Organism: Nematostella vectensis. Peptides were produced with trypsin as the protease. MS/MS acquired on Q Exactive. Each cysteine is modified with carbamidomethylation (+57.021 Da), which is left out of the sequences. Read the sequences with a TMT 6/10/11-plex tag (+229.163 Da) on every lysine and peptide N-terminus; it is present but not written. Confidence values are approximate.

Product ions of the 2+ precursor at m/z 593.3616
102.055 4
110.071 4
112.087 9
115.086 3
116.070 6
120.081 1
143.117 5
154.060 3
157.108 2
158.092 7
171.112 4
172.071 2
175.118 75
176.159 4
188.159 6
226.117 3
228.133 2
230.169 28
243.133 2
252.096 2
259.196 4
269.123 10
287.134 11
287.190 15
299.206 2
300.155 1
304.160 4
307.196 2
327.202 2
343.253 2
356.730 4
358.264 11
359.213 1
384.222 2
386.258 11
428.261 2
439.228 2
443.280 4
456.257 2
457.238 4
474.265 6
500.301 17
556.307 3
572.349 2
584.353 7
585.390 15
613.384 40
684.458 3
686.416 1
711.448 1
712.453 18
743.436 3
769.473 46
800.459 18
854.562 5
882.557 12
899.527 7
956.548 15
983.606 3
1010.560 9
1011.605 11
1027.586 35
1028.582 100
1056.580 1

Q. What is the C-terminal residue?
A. That is arginine (R).

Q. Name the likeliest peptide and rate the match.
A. GVGGIVGIER (very high)

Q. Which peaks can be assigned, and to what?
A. {"102.06": "E immonium", "112.09": "R-NH3 immonium", "143.12": "internal GI-CO", "157.11": "y1-H2O", "158.09": "y1-NH3", "171.11": "internal GI", "175.12": "y1", "228.13": "internal GGI", "230.17": "cleaved tag", "243.13": "internal IE", "259.20": "a1", "287.13": "y2-NH3", "287.19": "b1", "300.16": "internal GIE", "304.16": "y2", "327.20": "internal VGGI", "358.26": "a2", "386.26": "b2", "443.28": "b3", "456.26": "y4-H2O", "457.24": "y4-NH3", "474.27": "y4", "500.30": "b4", "556.31": "y5-NH3", "584.35": "prec-H2O^2", "585.39": "a5", "613.38": "b5", "684.46": "a6", "686.42": "y6", "712.45": "b6", "743.44": "y7", "769.47": "b7", "800.46": "y8", "854.56": "a8", "882.56": "b8", "899.53": "y9", "983.61": "a9", "1011.61": "b9"}

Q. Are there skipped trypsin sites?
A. Missed sites: 0.

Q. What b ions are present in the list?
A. b1, b2, b3, b4, b5, b6, b7, b8 and b9.

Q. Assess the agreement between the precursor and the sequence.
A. Computed m/z 593.3613, giving +0.5 ppm error.